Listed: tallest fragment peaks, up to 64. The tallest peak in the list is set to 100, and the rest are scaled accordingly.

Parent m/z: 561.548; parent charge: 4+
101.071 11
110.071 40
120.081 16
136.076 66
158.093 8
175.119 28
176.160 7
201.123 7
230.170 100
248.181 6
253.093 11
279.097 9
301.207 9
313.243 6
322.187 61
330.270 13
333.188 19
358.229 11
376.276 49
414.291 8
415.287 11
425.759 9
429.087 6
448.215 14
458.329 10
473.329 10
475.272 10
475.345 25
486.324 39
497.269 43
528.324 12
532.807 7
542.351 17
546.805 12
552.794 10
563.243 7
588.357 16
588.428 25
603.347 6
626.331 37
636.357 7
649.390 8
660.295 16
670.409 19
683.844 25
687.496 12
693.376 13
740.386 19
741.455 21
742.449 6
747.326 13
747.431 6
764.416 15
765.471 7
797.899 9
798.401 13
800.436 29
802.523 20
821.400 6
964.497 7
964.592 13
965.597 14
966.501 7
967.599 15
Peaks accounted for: 175.119 [y1]; 333.188 [y3]; 448.215 [y4]; 563.243 [y5]; 660.295 [y6]; 747.326 [y7]; 552.794 [y8++]; 626.331 [y9++]; 683.844 [y10++]; 740.386 [y11++]; 797.899 [y12++]; 486.324 [b3]; 649.390 [b4]; 764.416 [b5]; 158.093 [y1-NH3]; 101.071 [a2]; 458.329 [a3]; 542.351 [internal K(+229.16)SP]; 636.357 [internal K(+229.16)YD]; 693.376 [internal GK(+229.16)YD]; 120.081 [immonium F]; 136.076 [immonium Y]; 230.170 [tag ion]; 798.401 [y12++ isotope]
Interpretation: AGK(+229.16)YDLDFK(+229.16)SPDDASR - 0.99
Modified residues: a TMT 6/10/11-plex tag on K3 and a TMT 6/10/11-plex tag on K9
Formula: C93[13C]8H157N23[15N]2O32
Monoisotopic mass: 2242.1636 Da
Matched intensity: 46%
Cleavages seen: 12 of 15
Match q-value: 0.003
Neutral mass: 2242.163 Da

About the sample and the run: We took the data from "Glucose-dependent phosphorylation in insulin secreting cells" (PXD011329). Species of origin: Rattus norvegicus. Sample conditions: strain: INS-1E; material: cell lysate; medium: Krebs-Ringer bicarbonate HEPES buffer; multiplexed conditions: high glucose 16.7 mM and low glucose 2.5 mM at 5, 30 and 60 min. Digestion was done with trypsin. The measurements were made on LTQ Orbitrap Elite.